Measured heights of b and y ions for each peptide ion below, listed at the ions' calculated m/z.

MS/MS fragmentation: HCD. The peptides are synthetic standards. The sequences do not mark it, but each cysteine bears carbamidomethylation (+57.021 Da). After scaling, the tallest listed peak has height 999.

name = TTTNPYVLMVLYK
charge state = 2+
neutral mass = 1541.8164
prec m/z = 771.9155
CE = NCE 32
m/e|Rel. Int.|label
147.113|110|y1
203.103|370|b2
304.150|20|b3
310.176|220|y2
418.193|60|b4
423.260|180|y3
522.329|160|y4
563.322|310|y9(2+)
620.344|60|y10(2+)
653.369|210|y5
766.453|390|y6
865.522|300|y7
1021.502|20|b9
1028.585|210|y8
1125.638|999|y9
1239.681|150|y10
1340.728|100|y11

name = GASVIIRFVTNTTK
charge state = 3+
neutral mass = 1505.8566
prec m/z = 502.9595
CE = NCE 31
m/e|Rel. Int.|label
129.066|130|b2
147.113|100|y1
216.098|90|b3
248.160|100|y2
315.166|20|b4
349.208|50|y3
463.251|20|y4
483.772|50|y8(2+)
540.314|270|y9(2+)
564.299|90|y5
596.856|999|y10(2+)
646.390|260|y11(2+)
663.367|20|y6
689.906|699|y12(2+)
810.436|40|y7
844.504|30|b8

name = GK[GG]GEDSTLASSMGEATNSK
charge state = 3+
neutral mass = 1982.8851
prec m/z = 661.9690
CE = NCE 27
m/e|Rel. Int.|label
147.113|60|y1
234.145|40|y2
300.167|60|b2
348.188|90|y3
419.192|50|y8(2+)
449.235|130|y4
451.714|80|b8(2+)
462.708|30|y9(2+)
486.231|40|b4
487.233|110|b9(2+)
520.273|200|y5
530.749|30|b10(2+)
601.258|40|b5
649.315|150|y6
706.337|999|y7
789.337|270|b7
837.377|330|y8
902.421|240|b8
924.409|250|y9
973.458|160|b9
1011.441|390|y10
1060.491|50|b10
1082.478|170|y11
1147.523|70|b11

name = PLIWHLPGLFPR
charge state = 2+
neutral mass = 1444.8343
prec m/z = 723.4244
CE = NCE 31
m/e|Rel. Int.|label
175.119|100|y1
211.144|480|b2
272.172|60|y2
324.228|290|b3
419.240|30|y3
468.774|100|y8(2+)
510.307|100|b4
561.814|120|y9(2+)
589.346|40|y5
618.356|100|y10(2+)
647.366|230|b5
674.898|50|y11(2+)
686.398|999|y6
760.450|240|b6
799.482|410|y7
936.541|500|y8
1122.621|350|y9
1174.677|20|b10
1235.705|90|y10

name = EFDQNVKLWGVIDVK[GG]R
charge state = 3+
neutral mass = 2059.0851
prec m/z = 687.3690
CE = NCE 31
m/e|Rel. Int.|label
175.119|140|y1
277.118|90|b2
372.722|210|y5(2+)
417.257|130|y2
422.256|30|y6(2+)
516.325|320|y3
543.806|30|y8(2+)
609.301|30|b10(2+)
631.352|979|y4
664.396|140|y10(2+)
713.930|60|y11(2+)
733.315|100|b6
744.436|999|y5
770.952|100|y12(2+)
834.981|50|y13(2+)
843.505|140|y6
861.410|30|b7
892.494|340|y14(2+)
900.526|679|y7
966.029|30|y15(2+)
974.494|120|b8
1086.605|230|y8
1217.595|60|b10
1316.663|40|b11

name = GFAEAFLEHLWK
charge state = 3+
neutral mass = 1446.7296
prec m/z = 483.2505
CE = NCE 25
m/e|Rel. Int.|label
147.113|60|y1
205.097|340|b2
276.134|70|b3
333.192|80|y2
413.235|30|y6(2+)
446.276|30|y3
486.769|120|y7(2+)
522.287|340|y8(2+)
583.335|80|y4
586.809|220|y9(2+)
622.327|999|y10(2+)
712.378|150|y5
825.462|170|y6
972.530|110|y7
1043.567|130|y8

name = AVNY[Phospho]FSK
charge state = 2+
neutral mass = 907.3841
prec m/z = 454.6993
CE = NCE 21
m/e|Rel. Int.|label
147.113|10|y1
171.113|290|b2
234.145|20|y2
285.156|20|b3
369.647|50|y5(2+)
381.213|30|y3
419.181|120|y6(2+)
528.185|20|b4
624.243|80|y4
738.286|999|y5
837.354|20|y6

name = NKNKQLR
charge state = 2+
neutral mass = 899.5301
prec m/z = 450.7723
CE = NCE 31
m/e|Rel. Int.|label
175.119|330|y1
243.145|110|b2
288.203|180|y2
329.703|50|y5(2+)
357.188|50|b3
393.751|270|y6(2+)
416.262|180|y3
485.283|10|b4
544.357|410|y4
613.342|20|b5
658.399|999|y5
726.426|20|b6
786.494|30|y6

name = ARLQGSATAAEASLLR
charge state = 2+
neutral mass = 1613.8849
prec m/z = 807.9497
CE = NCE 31
m/e|Rel. Int.|label
175.119|999|y1
228.146|163|b2
288.203|163|y2
341.230|163|b3
464.254|41|b10(2+)
469.288|41|b4
488.319|61|y4
528.775|204|b11(2+)
559.356|714|y5
607.810|61|b13(2+)
759.436|184|y7
785.426|163|b8
830.473|224|y8
856.464|61|b9
927.501|61|b10
931.521|285|y9
1002.558|224|y10
1056.543|530|b11
1089.590|82|y11
1127.580|82|b12
1146.611|469|y12
1214.612|204|b13
1274.670|204|y13
1327.696|184|b14
1387.754|367|y14
1440.781|285|b15

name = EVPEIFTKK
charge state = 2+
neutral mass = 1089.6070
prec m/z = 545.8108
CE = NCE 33
m/e|Rel. Int.|label
147.113|170|y1
229.118|100|b2
275.208|60|y2
376.255|70|y3
431.755|999|y7(2+)
523.324|140|y4
636.408|250|y5
765.451|160|y6
862.503|669|y7

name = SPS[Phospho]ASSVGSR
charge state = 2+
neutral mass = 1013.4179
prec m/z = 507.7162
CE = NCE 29
m/e|Rel. Int.|label
175.119|80|y1
185.092|639|b2
319.172|430|y3
352.090|70|b3
418.241|170|y4
464.200|999|y9(2+)
505.273|350|y5
510.160|90|b5
592.305|689|y6
663.342|390|y7
830.340|330|y8